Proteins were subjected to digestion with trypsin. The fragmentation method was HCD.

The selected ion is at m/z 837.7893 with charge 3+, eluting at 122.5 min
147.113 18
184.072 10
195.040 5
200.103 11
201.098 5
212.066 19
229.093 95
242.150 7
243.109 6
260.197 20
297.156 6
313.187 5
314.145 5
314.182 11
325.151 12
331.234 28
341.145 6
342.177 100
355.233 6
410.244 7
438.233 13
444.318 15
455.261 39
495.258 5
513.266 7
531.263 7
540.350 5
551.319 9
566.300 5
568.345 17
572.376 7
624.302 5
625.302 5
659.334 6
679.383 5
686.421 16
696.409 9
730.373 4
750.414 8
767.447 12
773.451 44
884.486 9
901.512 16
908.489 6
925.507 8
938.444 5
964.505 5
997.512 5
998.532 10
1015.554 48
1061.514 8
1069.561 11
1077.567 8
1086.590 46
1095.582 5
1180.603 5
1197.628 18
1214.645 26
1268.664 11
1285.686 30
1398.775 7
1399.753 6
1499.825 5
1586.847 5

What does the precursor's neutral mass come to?
A neutral mass of 2510.346 Da follows from (m/z − 1.00728) × 3.

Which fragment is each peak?
y1 147.113, y2 260.197, y3 331.234, y4 444.318, y5 572.376, y6 686.421, y7 773.451, y8 901.512, y9 1015.554, y10 1086.590, y11 1214.645, y12 1285.686, y13 1398.775, y14 1499.825, y14^2 750.414, y15 1586.847, y18^2 908.489, b2 229.093, b3 342.177, b4 455.261, b5 568.345, b6 696.409, b7 767.447, b9 925.507, y8-17 884.486, y9-17 998.532, y10-17 1069.561, y11-17 1197.628, y12-17 1268.664, b2-17 212.066, b3-17 325.151, b4-17 438.233, b5-17 551.319, b6-17 679.383, b11-18 1095.582, a2 201.098, a3 314.182, a5 540.350, QA internal 200.103, LQ internal 242.150, NQ internal 243.109, LQA internal 313.187, QAN internal 314.145, LLQ internal 355.233

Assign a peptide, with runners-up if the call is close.
NNILLQAGTSTLAQANQSNQLALK, secure

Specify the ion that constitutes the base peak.
Peak at m/z 342.177, assigned b3: the first 3 residues (NNI), charge 1+.

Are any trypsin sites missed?
No missed sites.

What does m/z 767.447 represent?
The peak at m/z 767.447 belongs to b7, i.e. the first 7 residues (NNILLQA), charge 1+.